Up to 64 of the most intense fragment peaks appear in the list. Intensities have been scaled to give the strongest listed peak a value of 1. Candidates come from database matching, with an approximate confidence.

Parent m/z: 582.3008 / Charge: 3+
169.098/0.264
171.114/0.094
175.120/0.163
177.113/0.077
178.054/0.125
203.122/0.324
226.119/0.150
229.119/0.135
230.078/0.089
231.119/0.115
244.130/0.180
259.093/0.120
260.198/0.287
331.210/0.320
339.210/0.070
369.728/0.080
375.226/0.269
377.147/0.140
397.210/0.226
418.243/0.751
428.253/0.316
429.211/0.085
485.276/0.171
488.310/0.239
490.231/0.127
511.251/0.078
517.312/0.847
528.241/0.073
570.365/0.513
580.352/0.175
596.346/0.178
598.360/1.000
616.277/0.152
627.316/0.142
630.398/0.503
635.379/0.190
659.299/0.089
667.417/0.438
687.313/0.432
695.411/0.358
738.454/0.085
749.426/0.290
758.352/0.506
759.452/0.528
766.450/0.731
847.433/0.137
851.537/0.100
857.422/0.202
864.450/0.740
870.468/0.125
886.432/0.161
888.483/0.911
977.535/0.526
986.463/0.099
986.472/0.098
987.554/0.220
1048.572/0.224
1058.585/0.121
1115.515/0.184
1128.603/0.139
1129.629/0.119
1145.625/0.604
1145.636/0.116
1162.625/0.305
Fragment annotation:
ion	m/z
y1 +R	175.12
y3 +GV	331.21
y4 +S	418.24
y5 +V	517.31
y6 +L	630.40
y8 +EE	888.48
y9 +V	987.55
y10 +A	1058.59
y11 +A	1129.63
b2 +MV	231.12
b7	616.28
b8 +A	687.31
b9 +A	758.35
b10 +V	857.42
b11 +E	986.46
b12 +E	1115.52
y8-H2O	870.47
y9-H2O(2+)	485.28
a2	203.12
internal-VSG-H2O	226.12
internal-VSG	244.13
Top hit: MVGGEAAAAVEELVSGVR
Probability correct: 99%
Competing matches: none close
Elemental formula: C73H125N21O26S
Matched intensity: 38%
Organism: Homo sapiens
Precursor neutral mass: 1743.881 Da
Order not fixed by the main ion series: M1-V2, G3-A7, G16-V17

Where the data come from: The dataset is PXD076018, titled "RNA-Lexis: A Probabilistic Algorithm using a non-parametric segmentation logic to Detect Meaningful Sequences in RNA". Sample from Homo sapiens. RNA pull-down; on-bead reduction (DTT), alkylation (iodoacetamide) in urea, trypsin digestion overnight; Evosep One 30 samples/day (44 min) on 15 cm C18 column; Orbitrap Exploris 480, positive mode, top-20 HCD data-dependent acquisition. The proteins had been digested by trypsin. Which instrument? Orbitrap Exploris 480. Where isotope peaks gave a fragment's charge, it was converted to its singly charged m/z.